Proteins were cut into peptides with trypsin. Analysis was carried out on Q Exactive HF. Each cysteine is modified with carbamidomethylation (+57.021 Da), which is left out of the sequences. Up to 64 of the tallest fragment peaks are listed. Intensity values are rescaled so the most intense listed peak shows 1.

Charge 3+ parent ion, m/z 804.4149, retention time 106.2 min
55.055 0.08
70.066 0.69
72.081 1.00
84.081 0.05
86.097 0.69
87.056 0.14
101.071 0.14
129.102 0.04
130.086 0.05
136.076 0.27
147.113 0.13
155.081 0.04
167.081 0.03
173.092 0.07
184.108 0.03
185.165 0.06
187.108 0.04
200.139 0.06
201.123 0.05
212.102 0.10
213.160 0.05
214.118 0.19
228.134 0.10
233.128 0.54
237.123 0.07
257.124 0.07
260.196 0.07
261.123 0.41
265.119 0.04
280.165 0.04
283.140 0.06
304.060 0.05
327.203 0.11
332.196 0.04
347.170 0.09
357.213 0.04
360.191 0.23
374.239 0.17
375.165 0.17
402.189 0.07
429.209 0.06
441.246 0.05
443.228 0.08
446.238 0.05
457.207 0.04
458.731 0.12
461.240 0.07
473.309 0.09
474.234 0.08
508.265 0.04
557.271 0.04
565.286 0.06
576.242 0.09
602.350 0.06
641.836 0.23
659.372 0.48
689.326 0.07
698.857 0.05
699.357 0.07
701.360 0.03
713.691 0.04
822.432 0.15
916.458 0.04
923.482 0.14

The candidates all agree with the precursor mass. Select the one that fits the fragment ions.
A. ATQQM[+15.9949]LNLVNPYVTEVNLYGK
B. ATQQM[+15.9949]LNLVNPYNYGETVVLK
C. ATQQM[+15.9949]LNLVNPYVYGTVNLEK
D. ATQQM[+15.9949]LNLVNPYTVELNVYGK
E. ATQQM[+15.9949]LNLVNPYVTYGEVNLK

Which one? E, ATQQM[+15.9949]LNLVNPYVTYGEVNLK. In terms of matched b and y ions, the counts are 10 for A, 9 for B, 10 for C, 9 for D and 15 for E.

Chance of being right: 0.99
Assigned peaks:
147.113,y1 +K
260.196,y2 +L
374.239,y3 +N
473.309,y4 +V
602.350,y5 +E
659.372,y6 +G
822.432,y7 +Y
923.482,y8 +T
641.836,y11++ +PYV
698.857,y12++ +N
173.092,b2 +AT
429.209,b4 +QQ
576.242,b5 +M[+15.9949]
689.326,b6 +L
916.458,b8 +NL
129.102,y1-H2O
130.086,y1-NH3
357.213,y3-NH3
155.081,b2-H2O
283.140,b3-H2O
184.108,int NP-CO
185.165,int LV-CO
200.139,int LN-CO
201.123,int VT
212.102,int NP
213.160,int LV
214.118,int VN
228.134,int LN
233.128,int PY-CO
237.123,int TY-CO
257.124,int QQ
261.123,int PY
265.119,int TY
327.203,int NLV
360.191,int PYV
375.165,int NPY
441.246,int NLVN
461.240,int PYVT
474.234,int VNPY
70.066,immonium P
72.081,immonium V
84.081,immonium K-NH3
86.097,immonium L/I
87.056,immonium N
101.071,immonium Q
136.076,immonium Y
699.357,y12++ M+1